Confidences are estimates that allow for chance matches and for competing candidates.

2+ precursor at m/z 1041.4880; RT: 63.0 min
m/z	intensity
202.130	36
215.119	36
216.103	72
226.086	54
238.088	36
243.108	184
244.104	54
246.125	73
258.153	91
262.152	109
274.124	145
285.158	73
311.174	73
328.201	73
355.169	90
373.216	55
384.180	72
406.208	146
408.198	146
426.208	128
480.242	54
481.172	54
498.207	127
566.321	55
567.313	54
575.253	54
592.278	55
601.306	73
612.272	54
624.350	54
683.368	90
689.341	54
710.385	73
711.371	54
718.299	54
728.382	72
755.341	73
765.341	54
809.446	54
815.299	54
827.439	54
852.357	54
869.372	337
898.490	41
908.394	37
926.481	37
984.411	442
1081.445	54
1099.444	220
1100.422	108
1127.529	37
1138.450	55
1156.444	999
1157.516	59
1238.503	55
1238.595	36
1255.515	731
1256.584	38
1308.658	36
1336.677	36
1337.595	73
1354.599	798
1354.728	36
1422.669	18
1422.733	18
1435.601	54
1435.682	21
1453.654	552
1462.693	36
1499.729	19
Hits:
* ANGLSWVVVGDDNYGEGSSR | 0.90
Monoisotopic mass: 2080.9450 Da | Backbone bonds with an ion: 12 of 19 | Neutral mass: 2080.961 Da
Peak identities: 215.119 = a3; 226.086 = b3-NH3; 243.108 = b3; 262.152 = y2; 285.158 = NGL internal; 406.208 = y4; 426.208 = b5-NH3; 575.253 = y6-NH3; 592.278 = y6; 612.272 = b6-NH3; 728.382 = b7; 755.341 = y7; 809.446 = b8-H2O; 827.439 = b8; 852.357 = y8-NH3; 869.372 = y8; 984.411 = y9; 1081.445 = y10-H2O; 1099.444 = y10; 1138.450 = y11-H2O; 1156.444 = y11; 1238.503 = y12-NH3; 1255.515 = y12; 1337.595 = y13-NH3; 1354.599 = y13; 1435.682 = y14-H2O; 1453.654 = y14

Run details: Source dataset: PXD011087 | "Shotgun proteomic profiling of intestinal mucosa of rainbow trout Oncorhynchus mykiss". Material from Oncorhynchus mykiss was analysed. Experimental condition: material: posterior intestinal mucosa; treatment: Yersinia ruckeri biotype 2 (A7959-11) bath exposure; time: 3 days post exposure; extract: FASP tryptic digest. Digest: trypsin. The data come from TripleTOF 5600.